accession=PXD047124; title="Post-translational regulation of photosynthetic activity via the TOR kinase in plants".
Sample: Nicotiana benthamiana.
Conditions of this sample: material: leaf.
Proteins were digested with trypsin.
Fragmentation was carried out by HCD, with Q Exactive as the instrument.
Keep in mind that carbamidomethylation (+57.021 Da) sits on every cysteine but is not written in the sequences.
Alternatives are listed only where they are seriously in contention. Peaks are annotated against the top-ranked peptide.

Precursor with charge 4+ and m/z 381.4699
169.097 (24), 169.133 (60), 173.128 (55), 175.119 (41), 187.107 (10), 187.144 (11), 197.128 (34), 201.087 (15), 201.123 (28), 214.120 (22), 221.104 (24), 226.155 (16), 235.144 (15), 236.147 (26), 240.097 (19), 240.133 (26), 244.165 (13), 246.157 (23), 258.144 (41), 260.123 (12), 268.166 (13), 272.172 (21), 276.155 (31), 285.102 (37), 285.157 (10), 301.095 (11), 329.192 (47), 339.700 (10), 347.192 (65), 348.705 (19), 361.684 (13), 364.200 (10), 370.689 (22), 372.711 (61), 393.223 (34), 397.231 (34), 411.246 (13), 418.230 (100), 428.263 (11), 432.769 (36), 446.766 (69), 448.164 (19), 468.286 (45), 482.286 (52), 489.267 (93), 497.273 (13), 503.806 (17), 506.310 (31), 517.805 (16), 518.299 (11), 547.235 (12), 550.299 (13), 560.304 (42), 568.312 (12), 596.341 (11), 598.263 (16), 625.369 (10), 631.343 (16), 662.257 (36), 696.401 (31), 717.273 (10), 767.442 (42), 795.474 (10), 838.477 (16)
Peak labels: nothing assigned
Top candidate: unknown